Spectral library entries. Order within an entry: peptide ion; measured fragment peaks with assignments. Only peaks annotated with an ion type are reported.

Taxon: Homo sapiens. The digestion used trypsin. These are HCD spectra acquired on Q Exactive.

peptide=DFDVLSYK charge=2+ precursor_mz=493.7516
72.082:210 = imm. V,84.082:82 = imm. K-17,
86.097:428 = imm. L/I,88.040:74 = a1,
120.082:479 = imm. F,129.104:127 = y1-18,
130.088:51 = y1-17,136.077:206 = imm. Y,
147.115:155 = y1,187.111:30 = int DV-28,
201.126:29 = int LS,215.105:65 = int DV,
235.111:999 = a2,245.094:24 = b2-18,
263.106:167 = b2,310.180:129 = y2,
328.188:55 = int DVL,360.126:18 = b3-18,
378.132:110 = b3,397.213:239 = y3,
510.298:160 = y4,609.368:109 = y5,
724.397:371 = y6
Match probability: 99%

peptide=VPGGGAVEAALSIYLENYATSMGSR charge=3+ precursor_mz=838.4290
197.131:206 = b2,319.178:240 = y3,
537.255:284 = y5,638.307:440 = y6,
709.341:904 = y7,738.387:385 = b9,
809.436:525 = b10,872.408:541 = y8,
986.452:719 = y9,991.534:999 = b12-18,
1009.533:227 = b12,1115.495:868 = y10,
1228.598:517 = y11
Match probability: 99%

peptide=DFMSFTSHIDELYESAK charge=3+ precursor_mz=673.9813
147.114:98 = y1,201.125:75 = y2-17,
235.110:999 = a2,263.104:355 = b2,
299.143:69 = y5(2+),305.185:88 = y3,
602.794:91 = y10(2+),646.315:88 = y11(2+),
696.848:76 = y12(2+),770.372:118 = y13(2+),
813.900:231 = y14(2+),954.440:118 = y8,
1067.523:108 = y9,1204.581:68 = y10,
1291.630:82 = y11
Match probability: 99%

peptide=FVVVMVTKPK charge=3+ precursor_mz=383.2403
84.082:265 = imm. K-17,104.054:139 = imm. M,
120.082:999 = imm. F,129.104:426 = y1-18,
130.088:266 = y1-17,147.115:380 = y1,
219.152:372 = a2,226.156:68 = y2-18,
244.169:284 = y2,247.147:127 = b2,
346.218:83 = b3,352.217:30 = y6(2+),
473.314:128 = y4,572.384:134 = y5,
703.426:260 = y6,802.496:77 = y7
Match probability: 99%